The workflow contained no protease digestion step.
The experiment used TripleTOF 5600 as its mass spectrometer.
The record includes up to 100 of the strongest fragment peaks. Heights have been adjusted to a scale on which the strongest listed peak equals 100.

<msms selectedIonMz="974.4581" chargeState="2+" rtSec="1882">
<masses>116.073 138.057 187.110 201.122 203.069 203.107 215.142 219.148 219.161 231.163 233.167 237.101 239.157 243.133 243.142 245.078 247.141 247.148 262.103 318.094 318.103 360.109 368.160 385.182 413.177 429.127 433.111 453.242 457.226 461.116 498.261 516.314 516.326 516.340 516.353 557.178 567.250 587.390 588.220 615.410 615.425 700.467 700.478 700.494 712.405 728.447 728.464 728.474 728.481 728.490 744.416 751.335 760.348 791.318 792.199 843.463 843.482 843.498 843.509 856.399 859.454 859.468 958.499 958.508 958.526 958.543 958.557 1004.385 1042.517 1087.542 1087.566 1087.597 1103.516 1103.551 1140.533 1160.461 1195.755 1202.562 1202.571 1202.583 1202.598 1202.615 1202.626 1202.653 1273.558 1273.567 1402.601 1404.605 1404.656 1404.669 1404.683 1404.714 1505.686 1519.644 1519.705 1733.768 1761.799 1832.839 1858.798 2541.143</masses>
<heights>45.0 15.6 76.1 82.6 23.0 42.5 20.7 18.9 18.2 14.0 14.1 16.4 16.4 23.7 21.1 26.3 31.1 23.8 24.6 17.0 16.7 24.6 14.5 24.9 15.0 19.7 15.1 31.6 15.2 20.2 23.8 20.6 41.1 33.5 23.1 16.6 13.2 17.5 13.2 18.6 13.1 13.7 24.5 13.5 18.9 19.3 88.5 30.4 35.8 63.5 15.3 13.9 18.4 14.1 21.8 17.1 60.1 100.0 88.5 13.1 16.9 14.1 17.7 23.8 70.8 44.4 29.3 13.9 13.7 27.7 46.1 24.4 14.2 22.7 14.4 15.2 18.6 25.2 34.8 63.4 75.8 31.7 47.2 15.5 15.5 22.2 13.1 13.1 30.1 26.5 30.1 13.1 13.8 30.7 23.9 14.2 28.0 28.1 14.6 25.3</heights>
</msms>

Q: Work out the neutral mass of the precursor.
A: That works out to 1946.902 Da: (m/z − 1.00728) × 2.

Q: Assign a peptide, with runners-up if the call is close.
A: VFLRVLDDEDSDDLEAP (confidence 0.99)

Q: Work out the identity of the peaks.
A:
mz,ion
843.51,b7
187.11,y2
1202.60,b10
1087.57,b9
958.54,b8
516.33,b4
728.48,b6
247.14,b2
1832.84,b16
1761.80,b15
1404.67,b12
1519.71,b13
219.15,a2
615.41,b5
760.35,b13^2
318.09,internal-DSD
751.34,b13-H2O^2

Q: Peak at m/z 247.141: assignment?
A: Ion: b2. m/z: 247.141. Corresponds to the first 2 residues (VF), charge 1+.

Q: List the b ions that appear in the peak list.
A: b2, b4, b5, b6, b7, b8, b9, b10, b12, b13, b15 and b16.